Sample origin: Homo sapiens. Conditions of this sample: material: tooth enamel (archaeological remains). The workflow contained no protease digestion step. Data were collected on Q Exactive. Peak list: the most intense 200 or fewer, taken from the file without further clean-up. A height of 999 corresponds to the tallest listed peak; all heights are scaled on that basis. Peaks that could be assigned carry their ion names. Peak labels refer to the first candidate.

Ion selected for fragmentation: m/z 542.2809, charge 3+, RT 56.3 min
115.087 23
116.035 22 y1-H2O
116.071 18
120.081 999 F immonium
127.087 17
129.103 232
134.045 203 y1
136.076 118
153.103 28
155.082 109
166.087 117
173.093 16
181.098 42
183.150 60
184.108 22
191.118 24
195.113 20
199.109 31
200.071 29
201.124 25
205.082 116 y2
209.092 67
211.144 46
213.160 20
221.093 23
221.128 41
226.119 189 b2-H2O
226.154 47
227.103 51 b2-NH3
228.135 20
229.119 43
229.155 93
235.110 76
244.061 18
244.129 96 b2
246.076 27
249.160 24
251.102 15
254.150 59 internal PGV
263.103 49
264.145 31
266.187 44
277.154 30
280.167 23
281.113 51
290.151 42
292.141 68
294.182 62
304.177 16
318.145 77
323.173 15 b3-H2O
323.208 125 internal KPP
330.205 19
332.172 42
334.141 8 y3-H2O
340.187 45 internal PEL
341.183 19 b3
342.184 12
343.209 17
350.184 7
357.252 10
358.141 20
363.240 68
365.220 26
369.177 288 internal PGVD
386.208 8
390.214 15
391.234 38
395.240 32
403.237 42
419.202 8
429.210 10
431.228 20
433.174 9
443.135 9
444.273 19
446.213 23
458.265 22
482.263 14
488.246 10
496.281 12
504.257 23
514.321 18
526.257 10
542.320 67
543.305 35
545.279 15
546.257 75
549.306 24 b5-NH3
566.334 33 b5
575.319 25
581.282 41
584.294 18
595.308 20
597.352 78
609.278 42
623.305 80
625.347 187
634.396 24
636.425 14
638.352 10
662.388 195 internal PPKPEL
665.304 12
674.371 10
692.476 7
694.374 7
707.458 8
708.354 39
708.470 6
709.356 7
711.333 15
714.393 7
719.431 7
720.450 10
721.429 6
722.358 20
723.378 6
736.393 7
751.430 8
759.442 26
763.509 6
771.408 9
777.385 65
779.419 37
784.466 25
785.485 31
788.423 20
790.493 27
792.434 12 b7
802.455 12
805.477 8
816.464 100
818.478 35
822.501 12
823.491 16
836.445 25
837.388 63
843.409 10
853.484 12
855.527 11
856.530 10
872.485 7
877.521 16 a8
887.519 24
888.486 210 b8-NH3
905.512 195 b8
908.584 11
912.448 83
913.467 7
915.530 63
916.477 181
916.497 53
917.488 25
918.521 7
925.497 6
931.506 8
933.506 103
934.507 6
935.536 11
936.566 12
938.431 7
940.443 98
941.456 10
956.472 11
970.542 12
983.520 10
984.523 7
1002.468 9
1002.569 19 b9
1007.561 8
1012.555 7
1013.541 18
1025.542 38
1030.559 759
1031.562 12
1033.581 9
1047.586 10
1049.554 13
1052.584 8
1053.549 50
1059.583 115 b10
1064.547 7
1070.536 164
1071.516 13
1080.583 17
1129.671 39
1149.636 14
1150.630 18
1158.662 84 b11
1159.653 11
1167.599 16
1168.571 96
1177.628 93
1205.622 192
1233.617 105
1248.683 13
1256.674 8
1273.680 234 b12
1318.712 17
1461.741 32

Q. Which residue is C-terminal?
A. Aspartate, D.

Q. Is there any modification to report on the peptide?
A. No.

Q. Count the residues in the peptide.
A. Residue count: 15.

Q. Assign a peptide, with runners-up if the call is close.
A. DKPPKPELPGVDFAD
P(correct): 98%
Close rivals: none found

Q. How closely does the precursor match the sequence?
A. From the calculated m/z, 542.2788, an error of +4.0 ppm follows.

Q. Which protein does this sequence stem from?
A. Ameloblastin (AMBN, Q9NP70), residues 171 to 185.

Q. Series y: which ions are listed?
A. y1 and y2.